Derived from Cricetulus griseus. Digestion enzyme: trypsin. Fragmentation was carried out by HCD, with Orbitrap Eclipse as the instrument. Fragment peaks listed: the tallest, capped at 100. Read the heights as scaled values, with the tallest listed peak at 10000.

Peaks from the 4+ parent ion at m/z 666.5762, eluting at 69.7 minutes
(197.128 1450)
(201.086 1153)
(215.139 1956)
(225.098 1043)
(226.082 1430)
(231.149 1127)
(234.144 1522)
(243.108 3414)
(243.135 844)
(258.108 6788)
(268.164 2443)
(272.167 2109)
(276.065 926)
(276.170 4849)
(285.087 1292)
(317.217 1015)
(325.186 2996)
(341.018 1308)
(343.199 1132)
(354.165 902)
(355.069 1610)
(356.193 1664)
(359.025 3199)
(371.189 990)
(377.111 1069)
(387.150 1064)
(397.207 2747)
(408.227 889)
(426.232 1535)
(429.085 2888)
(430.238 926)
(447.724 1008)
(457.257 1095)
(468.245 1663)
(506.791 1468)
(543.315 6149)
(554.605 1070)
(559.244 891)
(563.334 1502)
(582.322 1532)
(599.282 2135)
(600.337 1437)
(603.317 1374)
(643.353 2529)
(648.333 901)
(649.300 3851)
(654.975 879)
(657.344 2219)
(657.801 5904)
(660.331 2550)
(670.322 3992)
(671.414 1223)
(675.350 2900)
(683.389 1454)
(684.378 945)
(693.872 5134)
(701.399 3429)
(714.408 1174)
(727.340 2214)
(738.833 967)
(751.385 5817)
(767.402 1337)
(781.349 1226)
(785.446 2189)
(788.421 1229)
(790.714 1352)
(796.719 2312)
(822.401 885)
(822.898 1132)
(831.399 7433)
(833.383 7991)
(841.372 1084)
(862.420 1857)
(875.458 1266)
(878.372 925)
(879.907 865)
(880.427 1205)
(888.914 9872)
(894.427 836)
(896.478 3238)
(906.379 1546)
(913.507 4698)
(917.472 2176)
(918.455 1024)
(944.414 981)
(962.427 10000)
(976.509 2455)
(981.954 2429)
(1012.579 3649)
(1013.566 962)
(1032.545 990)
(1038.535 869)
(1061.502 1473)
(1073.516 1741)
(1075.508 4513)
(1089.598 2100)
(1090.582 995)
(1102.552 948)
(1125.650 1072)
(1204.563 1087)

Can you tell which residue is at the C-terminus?
Lysine, K.

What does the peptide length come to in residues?
Its length is 23 residues.

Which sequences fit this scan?
FKPAVGTWDC(cam)DTC(cam)LVQNKPEAVK (0.99)

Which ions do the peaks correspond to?
317.22 -> y3, 543.32 -> y5, 671.41 -> y6, 785.45 -> y7, 913.51 -> y8, 457.26 -> y8++, 1012.58 -> y9, 506.79 -> y9++, 1125.65 -> y10, 563.33 -> y10++, 643.35 -> y11++, 693.87 -> y12++, 751.39 -> y13++, 831.40 -> y14++, 554.61 -> y14+++, 888.91 -> y15++, 981.95 -> y16++, 654.98 -> y16+++, 796.72 -> y21+++, 276.17 -> b2, 272.17 -> b5++, 701.40 -> b7, 896.48 -> y8-NH3, 822.40 -> y14-H2O++, 822.90 -> y14-NH3++, 879.91 -> y15-H2O++, 356.19 -> b3-NH3, 683.39 -> b7-H2O, 684.38 -> b7-NH3, 268.16 -> PAV internal, 325.19 -> PAVG internal, 377.11 -> C(cam)DT internal, 426.23 -> KPEA internal
Probably co-isolated: GAEIEYAMAYSK, charge 2, m/z 666.81; its peaks: 234.14 -> y2, 258.11 -> b3, 371.19 -> b4, 397.21 -> y3, 468.25 -> y4, 599.28 -> y5, 670.32 -> y6, 833.38 -> y7, 962.43 -> y8, 1075.51 -> y9